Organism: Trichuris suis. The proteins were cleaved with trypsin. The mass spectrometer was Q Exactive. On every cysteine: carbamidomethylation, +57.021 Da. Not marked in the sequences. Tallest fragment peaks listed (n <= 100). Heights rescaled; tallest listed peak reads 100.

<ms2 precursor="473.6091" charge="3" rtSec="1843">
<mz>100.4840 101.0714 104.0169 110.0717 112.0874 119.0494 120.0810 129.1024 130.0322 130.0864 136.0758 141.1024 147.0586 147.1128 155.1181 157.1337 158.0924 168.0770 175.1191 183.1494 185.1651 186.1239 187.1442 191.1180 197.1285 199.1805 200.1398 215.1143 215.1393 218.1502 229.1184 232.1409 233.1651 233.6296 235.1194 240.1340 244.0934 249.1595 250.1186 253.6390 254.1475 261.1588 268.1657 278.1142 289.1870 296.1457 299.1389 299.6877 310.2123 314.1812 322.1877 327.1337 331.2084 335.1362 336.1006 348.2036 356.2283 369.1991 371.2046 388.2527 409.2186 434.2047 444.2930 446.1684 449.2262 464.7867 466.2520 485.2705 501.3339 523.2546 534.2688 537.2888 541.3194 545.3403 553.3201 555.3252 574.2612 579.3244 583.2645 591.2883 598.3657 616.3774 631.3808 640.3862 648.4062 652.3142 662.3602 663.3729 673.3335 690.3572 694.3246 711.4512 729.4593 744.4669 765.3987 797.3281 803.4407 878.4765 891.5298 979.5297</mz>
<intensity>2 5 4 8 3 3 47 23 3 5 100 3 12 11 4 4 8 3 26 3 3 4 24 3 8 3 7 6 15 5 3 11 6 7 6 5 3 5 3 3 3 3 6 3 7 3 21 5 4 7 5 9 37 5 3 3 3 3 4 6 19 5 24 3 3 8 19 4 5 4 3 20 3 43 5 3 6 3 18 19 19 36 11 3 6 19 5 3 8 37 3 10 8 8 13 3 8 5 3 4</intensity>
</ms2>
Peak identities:
136.0758,Y immonium
120.0810,b2-H2O^2
545.3403,y5
690.3572,b6
331.2084,y3
616.3774,y6
175.1191,y1
444.2930,y4
187.1442,internal TI-CO
591.2883,b5
598.3657,y6-H2O
215.1393,internal TI
232.1409,y2
711.4512,y7-H2O
729.4593,y7
803.4407,b7
673.3335,b6-NH3
158.0924,y1-NH3
197.1285,internal TI-H2O
314.1812,y3-NH3
574.2612,b5-NH3
215.1143,y2-NH3
434.2047,internal NYGV
299.6877,y6-H2O^2
662.3602,a6
335.1362,internal NYG
240.1340,b2-NH3
101.0714,Q immonium
371.2046,b3
278.1142,internal NY
112.0874,R-NH3 immonium
534.2688,b4
296.1457,b5^2
250.1186,internal NY-CO
356.2283,y7-H2O^2
Interpretation: KQNYGVLATIVGR
Estimated probability: 99%
Mods: none | Elemental formula: C63H107N19O18 | Calculated mass: 1417.8041 Da | Error: +0.9 ppm | Explained intensity: 57% | Backbone bonds with an ion: 10 of 12 | Precursor neutral mass: 1417.805 Da